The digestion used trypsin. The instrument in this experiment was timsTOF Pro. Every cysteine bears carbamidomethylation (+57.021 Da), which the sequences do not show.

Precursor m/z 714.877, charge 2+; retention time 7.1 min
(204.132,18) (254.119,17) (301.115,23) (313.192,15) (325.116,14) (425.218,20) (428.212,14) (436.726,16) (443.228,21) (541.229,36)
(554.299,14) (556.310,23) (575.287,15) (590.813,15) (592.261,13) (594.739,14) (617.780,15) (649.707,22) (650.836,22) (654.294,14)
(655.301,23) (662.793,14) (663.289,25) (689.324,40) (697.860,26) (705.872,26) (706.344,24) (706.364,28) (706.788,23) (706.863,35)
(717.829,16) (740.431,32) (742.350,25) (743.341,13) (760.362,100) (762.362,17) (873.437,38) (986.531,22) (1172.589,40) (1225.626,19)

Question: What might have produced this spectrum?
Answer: {"KQGEILAGGNEQGK": "high"}

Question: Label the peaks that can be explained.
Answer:
y2 204.132
int. GNE 301.115
b4-H2O 425.218
y9-H2O²⁺ 428.212
b4 443.228
b5 556.310
y5 575.287
y13²⁺ 650.836
y7 689.324
prec-H2O²⁺ 705.872
prec-NH3²⁺ 706.364
prec-NH3²⁺ isotope 706.863
b7 740.431
y8-H2O 742.350
y8-NH3 743.341
y8 760.362
y9 873.437
y10 986.531
y12 1172.589
b12 1225.626

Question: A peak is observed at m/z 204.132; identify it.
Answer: mz=204.132; ion=y2; description=the last 2 residues (GK), charge 1+

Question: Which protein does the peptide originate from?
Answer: Uncharacterized protein (XAT740_LOCUS26723, A0A815AMK3, Adineta ricciae), residues 472 to 485.

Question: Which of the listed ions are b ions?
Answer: b4, b5, b7 and b12.